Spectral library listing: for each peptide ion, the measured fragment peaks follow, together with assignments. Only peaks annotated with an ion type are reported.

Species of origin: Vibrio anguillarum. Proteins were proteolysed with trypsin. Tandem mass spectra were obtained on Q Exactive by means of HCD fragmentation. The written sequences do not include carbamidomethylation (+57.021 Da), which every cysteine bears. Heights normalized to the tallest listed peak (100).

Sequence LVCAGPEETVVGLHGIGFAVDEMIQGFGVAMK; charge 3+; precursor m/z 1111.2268
(228.134;8.6) (GIG internal)
(232.075;55.3) (CA internal)
(232.111;5.6) (VC-CO internal)
(242.150;10.5) (IQ internal)
(245.077;9.4) (DE internal)
(259.093;8.0) (EE internal)
(260.106;14.4) (VC internal)
(278.153;27.5) (y2)
(284.124;15.2) (GPE internal)
(289.097;80.7) (CAG internal)
(308.172;14.0) (GLH internal)
(331.145;12.4) (VCA internal)
(345.195;7.2) (a3)
(349.190;49.0) (y3)
(355.161;6.4) (AGPE internal)
(355.181;6.1) (b3-H2O)
(356.145;31.2) (PEE internal)
(365.193;11.2) (GLHG internal)
(373.190;100.0) (b3)
(376.118;8.3) (DEM internal)
(388.166;10.5) (VCAG internal)
(413.167;14.3) (GPEE internal)
(444.227;12.8) (b4)
(448.261;12.1) (y4)
(457.193;7.0) (PEET internal)
(473.255;11.0) (a5)
(501.252;10.0) (b5)
(502.230;7.9) (EMIQ internal)
(505.280;40.7) (y5)
(556.263;6.3) (PEETV internal)
(652.350;17.8) (y6)
(654.310;5.5) (y12-H2O(2+))
(709.371;55.7) (y7)
(820.405;18.9) (y8-NH3)
(837.430;29.2) (y8)
(950.517;16.7) (y9)
(1003.993;10.5) (y19(2+))
(1004.498;15.7) (y19(2+) 13C)
(1081.555;11.7) (y10)
(1089.044;9.5) (y21(2+))
(1138.583;7.8) (y22(2+))
(1139.085;18.6) (y22(2+) 13C)
(1210.592;21.5) (y11)
(1238.636;11.5) (y24(2+))
(1325.623;25.1) (y12)
(1416.211;22.3) (y27(2+))
(1424.691;12.6) (y13)
(1435.713;6.5) (y28-H2O(2+))
(1444.717;30.8) (y28(2+))
(1480.241;10.3) (y29(2+))
(1495.738;10.0) (y14)
(1560.256;6.7) (y30(2+))
(1560.755;16.4) (y30(2+) 13C)
(1699.820;22.4) (y16)
(1869.926;14.3) (y18)
(2006.977;11.4) (y19)
(2177.091;7.1) (y21)
Confidence in the match: confident

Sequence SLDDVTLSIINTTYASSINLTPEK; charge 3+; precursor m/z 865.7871
(183.113;13.1) (b2-H2O)
(187.108;13.4) (y3(2+))
(187.144;9.5) (TL-CO internal)
(197.129;8.9) (TL-H2O internal)
(198.088;4.2) (NT-H2O internal)
(199.108;16.8) (TP internal)
(200.140;3.6) (IN-CO internal)
(201.124;61.6) (b2)
(207.113;8.3) (YA-CO internal)
(215.103;3.8) (DV internal)
(215.139;8.6) (TL internal)
(216.098;10.5) (NT internal)
(227.103;31.1) (PE internal)
(227.176;7.9) (II internal)
(228.134;14.9) (IN internal)
(229.119;7.6) (y4-NH3(2+))
(231.062;9.9) (DD internal)
(235.108;10.1) (YA internal)
(258.145;13.5) (y2-H2O)
(276.156;10.5) (y2)
(284.160;15.7) (TLS-H2O internal)
(296.197;11.6) (VTL-H2O internal)
(298.140;7.4) (b3-H2O)
(302.172;4.3) (TLS internal)
(311.172;8.1) (INT-H2O internal)
(314.208;7.0) (VTL internal)
(315.167;3.9) (SIN internal)
(316.151;21.2) (b3)
(329.182;8.4) (INT internal)
(330.130;9.0) (DDV internal)
(344.145;3.9) (LDD internal)
(355.199;9.3) (y3-H2O)
(373.208;100.0) (y3)
(413.167;17.7) (b4-H2O)
(428.252;3.7) (SIIN internal)
(431.177;35.7) (b4)
(456.246;9.8) (y4-H2O)
(474.256;40.0) (y4)
(502.250;8.4) (a5)
(512.236;7.8) (b5-H2O)
(530.249;8.6) (b5)
(587.341;9.7) (y5)
(613.285;13.7) (b6-H2O)
(631.297;3.5) (b6)
(701.383;17.0) (y6)
(726.367;9.0) (b7-H2O)
(744.376;6.8) (b7)
(813.400;6.7) (b8-H2O)
(814.466;3.9) (y7)
(901.503;7.3) (y8)
(988.530;15.9) (y9)
(1059.568;21.8) (y10)
(1222.638;6.9) (y11)
(1223.637;8.3) (y11 13C)
Confidence in the match: confident